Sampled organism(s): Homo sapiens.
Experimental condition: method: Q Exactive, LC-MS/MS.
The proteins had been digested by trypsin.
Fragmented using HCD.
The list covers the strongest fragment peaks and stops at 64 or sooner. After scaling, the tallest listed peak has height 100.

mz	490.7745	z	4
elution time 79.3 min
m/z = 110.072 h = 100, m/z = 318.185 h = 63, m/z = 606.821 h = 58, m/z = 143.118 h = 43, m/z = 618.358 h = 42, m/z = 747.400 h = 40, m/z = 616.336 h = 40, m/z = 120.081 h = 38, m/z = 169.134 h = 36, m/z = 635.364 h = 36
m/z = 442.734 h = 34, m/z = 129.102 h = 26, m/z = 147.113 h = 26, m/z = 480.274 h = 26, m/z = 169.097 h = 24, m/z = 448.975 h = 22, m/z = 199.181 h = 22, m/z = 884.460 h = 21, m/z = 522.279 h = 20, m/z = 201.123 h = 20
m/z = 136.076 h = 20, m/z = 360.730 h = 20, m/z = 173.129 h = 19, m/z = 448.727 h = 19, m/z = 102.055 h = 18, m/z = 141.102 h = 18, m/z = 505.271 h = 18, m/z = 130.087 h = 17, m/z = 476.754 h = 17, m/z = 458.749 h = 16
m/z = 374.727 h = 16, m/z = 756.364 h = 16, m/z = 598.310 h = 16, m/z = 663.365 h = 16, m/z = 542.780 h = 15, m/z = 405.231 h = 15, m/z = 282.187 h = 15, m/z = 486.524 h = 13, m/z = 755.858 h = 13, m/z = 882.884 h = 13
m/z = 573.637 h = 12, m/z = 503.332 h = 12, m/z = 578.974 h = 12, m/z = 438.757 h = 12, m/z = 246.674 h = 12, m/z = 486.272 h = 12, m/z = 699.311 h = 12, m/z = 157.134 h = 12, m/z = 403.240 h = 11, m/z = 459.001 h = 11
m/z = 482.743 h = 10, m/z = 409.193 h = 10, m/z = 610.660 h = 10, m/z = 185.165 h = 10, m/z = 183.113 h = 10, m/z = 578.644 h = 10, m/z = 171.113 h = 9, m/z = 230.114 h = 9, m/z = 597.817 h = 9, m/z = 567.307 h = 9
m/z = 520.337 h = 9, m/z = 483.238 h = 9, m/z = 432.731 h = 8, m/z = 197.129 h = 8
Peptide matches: {"ILRHDIGATVHELSRDK": "confident"}
Calculated monoisotopic mass: 1959.0650 Da
Precursor mass error: +2.0 ppm
Share of listed intensity explained: 69%
Bond coverage: 12 of 16
Source protein: Phenylalanine-4-hydroxylase (PAH, P00439)
Location: 97-113
Neutral mass: 1959.069 Da
Assignments: imm(E) (102.06); imm(H) (110.07); y1-H2O (129.10); y1-NH3 (130.09); internal IG-CO (143.12); y1 (147.11); y4(3+) (169.10); internal IG (171.11); internal TV-CO (173.13); internal TV-H2O (183.11); a2 (199.18); internal TV (201.12); internal GAT (230.11); b5(2+) (318.19); b6(2+) (374.73); b7(2+) (403.24); b11(3+) (405.23); internal RHD (409.19); b8(2+) (438.76); y7(2+) (442.73); b9-H2O(2+) (480.27); p-H2O(4+) (486.27); p-H2O(4+) iso1 (486.52); y4 (505.27); b4 (520.34); internal LRHD (522.28); y15(3+) (578.64); y15(3+) iso1 (578.97); y11-H2O(2+) (597.82); y11-NH3(2+) (598.31); y11(2+) (606.82); y16(3+) (616.34); y5 (618.36); b5 (635.36); y12(2+) (663.37); y6 (747.40); y7 (884.46)